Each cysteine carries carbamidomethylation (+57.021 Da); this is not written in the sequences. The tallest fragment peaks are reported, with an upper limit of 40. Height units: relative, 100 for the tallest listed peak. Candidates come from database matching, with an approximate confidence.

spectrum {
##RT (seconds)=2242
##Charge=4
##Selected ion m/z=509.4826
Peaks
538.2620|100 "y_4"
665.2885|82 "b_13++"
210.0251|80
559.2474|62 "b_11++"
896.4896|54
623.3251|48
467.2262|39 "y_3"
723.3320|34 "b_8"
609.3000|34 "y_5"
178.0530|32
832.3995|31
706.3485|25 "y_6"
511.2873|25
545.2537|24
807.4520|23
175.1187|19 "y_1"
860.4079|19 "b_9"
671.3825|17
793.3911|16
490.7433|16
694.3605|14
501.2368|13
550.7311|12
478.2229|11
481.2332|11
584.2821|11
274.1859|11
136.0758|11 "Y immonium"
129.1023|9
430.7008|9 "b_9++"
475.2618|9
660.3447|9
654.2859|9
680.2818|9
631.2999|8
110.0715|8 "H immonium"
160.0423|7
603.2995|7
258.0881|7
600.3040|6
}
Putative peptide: GATHADAVHPCPDPAAYER
Est. probability: 0.90
Formula: C86H127N27O29S
Calculated mass: 2033.9014 Da
Mass error: -0.0 ppm
Explained intensity: 46%
Bonds covered: 8 of 18
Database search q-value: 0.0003
Protein: AB hydrolase-1 domain-containing protein (CHLRE_11g481250v5, A0A2K3D8Q3)
Measured neutral mass: 2033.901 Da

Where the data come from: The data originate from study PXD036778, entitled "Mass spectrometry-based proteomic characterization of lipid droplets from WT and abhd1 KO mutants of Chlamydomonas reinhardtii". Organism: Chlamydomonas reinhardtii. Proteins were proteolysed with trypsin. Acquisition instrument: Q Exactive HF.